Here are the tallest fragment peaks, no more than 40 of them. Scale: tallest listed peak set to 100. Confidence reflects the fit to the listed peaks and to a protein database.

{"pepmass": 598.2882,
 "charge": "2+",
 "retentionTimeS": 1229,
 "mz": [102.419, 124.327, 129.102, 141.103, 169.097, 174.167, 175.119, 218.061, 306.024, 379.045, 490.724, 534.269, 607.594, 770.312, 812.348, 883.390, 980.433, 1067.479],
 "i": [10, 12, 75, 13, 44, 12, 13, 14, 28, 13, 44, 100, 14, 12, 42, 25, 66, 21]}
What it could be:
1. KSPAYDGNTSR [0.99]
Modifications: none
Elemental formula: C49H78N16O19
Precursor error: -0.9 ppm
Backbone bonds with an ion: 6 of 10
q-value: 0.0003
Observed mass: 1194.562 Da
Ion assignments: 175.119 (y1), 534.269 (y5), 812.348 (y7), 883.390 (y8), 980.433 (y9), 490.724 (y9^2), 1067.479 (y10), 141.103 (int PA-CO), 169.097 (int PA)

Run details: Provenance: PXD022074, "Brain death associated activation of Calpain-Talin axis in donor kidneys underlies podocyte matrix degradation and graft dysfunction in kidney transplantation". Species of origin: Homo sapiens. Recorded for this sample: run type: fraction series; material: kidney cortex biopsy, pooled; fraction: gel slice 11. The enzyme used for digestion was trypsin. Spectrometer: Q Exactive HF.